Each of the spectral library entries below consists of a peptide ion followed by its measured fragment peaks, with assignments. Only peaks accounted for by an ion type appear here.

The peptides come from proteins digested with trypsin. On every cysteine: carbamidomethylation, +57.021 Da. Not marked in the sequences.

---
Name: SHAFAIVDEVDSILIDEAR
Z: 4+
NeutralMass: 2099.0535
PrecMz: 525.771
mz_values: [158.093, 175.119, 187.107, 201.124, 215.105, 217.082, 225.098, 245.077, 246.157, 296.135, 344.146, 375.198, 443.205, 459.172, 490.226, 514.240, 599.332, 603.311, 627.326, 716.393, 726.399, 829.474, 841.420, 970.466, 1031.550]
intensity_values: [0.03, 0.17, 0.03, 0.04, 0.05, 0.17, 0.08, 0.23, 0.32, 0.09, 0.08, 0.23, 0.06, 0.06, 0.62, 0.67, 0.04, 1.00, 0.56, 0.68, 0.13, 0.04, 0.06, 0.07, 0.12]
label: ["y1-NH3", "y1", "internal VD-CO", "internal SI", "internal VD", "internal DE-CO", "b2", "internal DE", "y2", "b3", "internal VDE", "y3", "b4", "internal DEVD", "y4", "b5", "a6", "y5", "b6", "y6", "b7", "y7", "b8", "b9", "y9"]
Posterior probability: 99%